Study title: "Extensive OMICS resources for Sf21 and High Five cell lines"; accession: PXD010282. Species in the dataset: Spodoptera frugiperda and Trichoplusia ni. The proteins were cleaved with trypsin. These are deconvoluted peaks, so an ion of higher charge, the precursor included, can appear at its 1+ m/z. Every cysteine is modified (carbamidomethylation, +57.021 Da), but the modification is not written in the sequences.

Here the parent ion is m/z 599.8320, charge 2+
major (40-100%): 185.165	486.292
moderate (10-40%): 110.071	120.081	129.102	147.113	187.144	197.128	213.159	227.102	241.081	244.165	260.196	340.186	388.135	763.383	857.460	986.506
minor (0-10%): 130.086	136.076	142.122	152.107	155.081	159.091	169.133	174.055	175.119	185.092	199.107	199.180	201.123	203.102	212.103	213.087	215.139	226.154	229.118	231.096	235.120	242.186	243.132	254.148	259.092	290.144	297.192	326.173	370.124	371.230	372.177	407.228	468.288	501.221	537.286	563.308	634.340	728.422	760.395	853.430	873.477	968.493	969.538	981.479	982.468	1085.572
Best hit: IVEEELPELK, very high
PTMs: none | Precursor error: +0.1 ppm | Bonds covered: 7 of 9 | Precursor neutral mass: 1197.649 Da
Ion assignments: a2 (185.17) | y4 (486.29) | b2 (213.16) | y2 (260.20) | PE internal (227.10) | y8 (986.51) | ELP internal (340.19) | y1-H2O (129.10) | y1 (147.11) | EE-H2O internal (241.08) | y7 (857.46) | EEE internal (388.14) | VE-CO internal (201.12) | VE internal (229.12) | EL-CO internal (215.14) | EEE-H2O internal (370.12) | EE internal (259.09) | y6 (728.42) | y1-NH3 (130.09) | EEEL internal (501.22) | PE-CO internal (199.11) | EE-CO internal (231.10) | y9 (1085.57) | EL internal (243.13) | y2-H2O (242.19) | y8-H2O (968.49) | EEL internal (372.18) | y3-H2O (371.23)